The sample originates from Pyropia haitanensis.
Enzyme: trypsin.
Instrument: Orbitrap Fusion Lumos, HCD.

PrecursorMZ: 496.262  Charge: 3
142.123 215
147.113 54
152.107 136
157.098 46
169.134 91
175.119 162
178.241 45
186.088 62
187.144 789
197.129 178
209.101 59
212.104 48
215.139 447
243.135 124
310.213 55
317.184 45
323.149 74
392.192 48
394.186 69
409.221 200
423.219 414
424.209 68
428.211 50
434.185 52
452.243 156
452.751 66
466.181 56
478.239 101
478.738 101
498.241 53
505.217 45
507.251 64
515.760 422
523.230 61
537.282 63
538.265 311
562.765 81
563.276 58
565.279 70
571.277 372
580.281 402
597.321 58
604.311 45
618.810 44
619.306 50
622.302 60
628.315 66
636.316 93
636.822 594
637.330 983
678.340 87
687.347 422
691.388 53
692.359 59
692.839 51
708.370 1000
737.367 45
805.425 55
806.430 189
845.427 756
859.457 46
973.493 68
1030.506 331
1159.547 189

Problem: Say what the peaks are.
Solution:
175.119 → y1
186.088 → int. GQ
187.144 → a2
197.129 → b2-18
215.139 → b2
243.135 → int. LE
310.213 → b3-18
323.149 → int. GQH
392.192 → y3-17
394.186 → int. GQHA
409.221 → y3
423.219 → y7^2
478.239 → y8-18^2
478.738 → y8-17^2
507.251 → y9-17^2
515.760 → y9^2
538.265 → y4
571.277 → y10-18^2
580.281 → y10^2
628.315 → y11-17^2
636.822 → y11^2
637.330 → y5
678.340 → y12-18^2
687.347 → y12^2
708.370 → y6
845.427 → y7
973.493 → y8
1030.506 → y9
1159.547 → y10

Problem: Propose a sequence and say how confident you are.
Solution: LTLEGQHAVEYAR - very high, 99%

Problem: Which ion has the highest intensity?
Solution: What appears at m/z 708.370 is y6, namely the last 6 residues (AVEYAR), charge 1+.

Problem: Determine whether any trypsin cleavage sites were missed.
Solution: None present.

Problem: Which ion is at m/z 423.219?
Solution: That peak, m/z 423.219, is y7^2: the last 7 residues (HAVEYAR), charge 2+.

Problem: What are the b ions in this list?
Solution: b2.